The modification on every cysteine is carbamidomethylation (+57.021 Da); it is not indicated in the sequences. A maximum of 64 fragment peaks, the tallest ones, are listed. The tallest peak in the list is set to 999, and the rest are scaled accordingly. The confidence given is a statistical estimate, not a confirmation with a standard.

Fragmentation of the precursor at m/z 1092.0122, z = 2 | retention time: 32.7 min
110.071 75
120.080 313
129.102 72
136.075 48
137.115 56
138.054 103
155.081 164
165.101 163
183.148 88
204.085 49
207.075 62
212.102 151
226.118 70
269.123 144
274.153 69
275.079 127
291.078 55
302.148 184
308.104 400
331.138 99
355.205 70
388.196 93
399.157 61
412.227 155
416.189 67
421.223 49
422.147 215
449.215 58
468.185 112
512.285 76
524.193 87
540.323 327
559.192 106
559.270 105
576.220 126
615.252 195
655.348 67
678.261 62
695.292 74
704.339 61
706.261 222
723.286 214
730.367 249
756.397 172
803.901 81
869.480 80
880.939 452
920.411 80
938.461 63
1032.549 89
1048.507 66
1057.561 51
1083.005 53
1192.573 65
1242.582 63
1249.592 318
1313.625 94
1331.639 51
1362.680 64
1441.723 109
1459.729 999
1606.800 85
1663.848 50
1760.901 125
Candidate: FCNPGFPIGCYITDKGHAK at M+1, probability 90%
Molecular formula: C98H144N26O27S2
Calculated mass: 2181.0136 Da
Explained intensity: 73%
Bonds covered: 14 of 18
Precursor neutral mass: 2182.010 Da (M+1 peak)
Interpreted peaks:
355.205 y3 +HAK
412.227 y4 +G
540.323 y5 +K
655.348 y6 +D
756.397 y7 +T
869.480 y8 +I
1032.549 y9 +Y
1192.573 y10 +C
1249.592 y11 +G
1362.680 y12 +I
1459.729 y13 +P
730.367 y13(2+)
1606.800 y14 +F
803.901 y14(2+)
880.939 y16(2+) +PG
308.104 b2 +FC
422.147 b3 +N
576.220 b5 +PG
723.286 b6 +F
129.102 y1-H2O
1441.723 y13-H2O
559.192 b5-NH3
706.261 b6-NH3
695.292 a6
1083.005 prec-NH3(2+)
155.081 internal PG
212.102 internal NP
269.123 internal NPG
275.079 internal CN
302.148 internal PGF
416.189 internal NPGF
512.285 internal PGFPI
704.339 internal PIGCYI
110.071 immonium H
120.080 immonium F
136.075 immonium Y

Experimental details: The origin of the sample is Homo sapiens. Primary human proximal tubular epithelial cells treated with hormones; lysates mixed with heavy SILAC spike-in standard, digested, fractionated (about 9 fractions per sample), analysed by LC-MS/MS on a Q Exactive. Conditions of this sample: material: primary proximal tubular epithelial cells; method: SILAC spike-in (heavy reference), Q Exactive. Precursors were fragmented using HCD.